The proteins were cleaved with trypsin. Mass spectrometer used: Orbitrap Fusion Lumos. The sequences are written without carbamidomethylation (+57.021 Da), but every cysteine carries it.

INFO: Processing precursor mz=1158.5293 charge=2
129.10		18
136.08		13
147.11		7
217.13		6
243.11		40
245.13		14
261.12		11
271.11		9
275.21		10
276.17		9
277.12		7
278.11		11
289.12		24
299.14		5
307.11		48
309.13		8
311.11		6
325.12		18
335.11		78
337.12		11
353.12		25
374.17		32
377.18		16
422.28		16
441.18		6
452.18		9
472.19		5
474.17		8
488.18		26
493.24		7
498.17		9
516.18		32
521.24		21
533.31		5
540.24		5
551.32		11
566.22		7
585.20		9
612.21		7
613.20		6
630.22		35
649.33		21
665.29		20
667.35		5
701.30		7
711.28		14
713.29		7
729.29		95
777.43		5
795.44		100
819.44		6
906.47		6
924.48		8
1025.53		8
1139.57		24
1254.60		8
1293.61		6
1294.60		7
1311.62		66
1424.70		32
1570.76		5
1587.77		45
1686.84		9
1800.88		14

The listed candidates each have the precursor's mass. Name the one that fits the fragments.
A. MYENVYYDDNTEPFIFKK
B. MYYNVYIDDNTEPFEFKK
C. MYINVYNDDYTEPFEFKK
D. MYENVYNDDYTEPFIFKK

Option B.

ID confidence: 99%
Peak annotations: 129.10 y1-H2O, 136.08 immonium Y, 147.11 y1, 275.21 y2, 422.28 y3, 533.31 y4-H2O, 551.32 y4, 777.43 y6-H2O, 795.44 y6, 906.47 y7-H2O, 924.48 y7, 1025.53 y8, 1139.57 y9, 1254.60 y10